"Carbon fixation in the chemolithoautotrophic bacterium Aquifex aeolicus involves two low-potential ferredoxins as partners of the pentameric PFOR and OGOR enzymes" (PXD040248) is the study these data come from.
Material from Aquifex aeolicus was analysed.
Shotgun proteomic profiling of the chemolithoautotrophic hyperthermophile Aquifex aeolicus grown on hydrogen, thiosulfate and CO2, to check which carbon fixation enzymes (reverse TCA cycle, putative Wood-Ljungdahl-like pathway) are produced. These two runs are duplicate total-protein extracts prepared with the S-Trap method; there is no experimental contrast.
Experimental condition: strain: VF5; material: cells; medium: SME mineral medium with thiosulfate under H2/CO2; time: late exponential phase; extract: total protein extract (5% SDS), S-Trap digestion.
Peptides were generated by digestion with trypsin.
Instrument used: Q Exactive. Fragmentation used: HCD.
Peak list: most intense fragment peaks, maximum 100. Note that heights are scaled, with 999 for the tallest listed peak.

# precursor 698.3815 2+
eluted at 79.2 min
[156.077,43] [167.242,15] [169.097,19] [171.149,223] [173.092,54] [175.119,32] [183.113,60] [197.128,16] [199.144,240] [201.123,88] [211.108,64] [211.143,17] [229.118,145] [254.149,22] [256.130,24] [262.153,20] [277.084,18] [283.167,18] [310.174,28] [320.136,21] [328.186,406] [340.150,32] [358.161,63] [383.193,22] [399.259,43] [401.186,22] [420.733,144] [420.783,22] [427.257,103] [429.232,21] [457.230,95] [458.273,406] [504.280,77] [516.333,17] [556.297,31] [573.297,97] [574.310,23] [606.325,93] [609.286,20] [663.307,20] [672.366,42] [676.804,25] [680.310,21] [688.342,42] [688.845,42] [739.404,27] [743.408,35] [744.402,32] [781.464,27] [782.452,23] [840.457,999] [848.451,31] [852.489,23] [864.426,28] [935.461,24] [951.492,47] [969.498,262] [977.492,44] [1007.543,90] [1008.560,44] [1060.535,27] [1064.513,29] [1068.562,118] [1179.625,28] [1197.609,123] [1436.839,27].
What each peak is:
- 175.119: y(1) +R
- 262.153: y(2) +S
- 458.273: y(4) +PV
- 573.297: y(5) +D
- 672.366: y(6) +V
- 743.408: y(7) +A
- 840.457: y(8) +P
- 420.733: y(8)^2
- 969.498: y(9) +E
- 1068.562: y(10) +V
- 1197.609: y(11) +E
- 199.144: b(2) +VV
- 328.186: b(3) +E
- 427.257: b(4) +V
- 556.297: b(5) +E
- 951.492: y(9)-18
- 310.174: b(3)-18
- 171.149: a(2)
- 399.259: a(4)
- 169.097: internal PA
- 197.128: internal PV
- 201.123: internal VE-28
- 211.108: internal VE-18
- 229.118: internal VE
- 340.150: internal EVE-18
- 358.161: internal EVE
- 383.193: internal PAVD
- 457.230: internal VEVE
Top hit: VVEVEPAVDPVSR
Confidence in the match: 0.90
Matched intensity: 76% | Taxon: Aquifex aeolicus | Precursor neutral mass: 1394.748 Da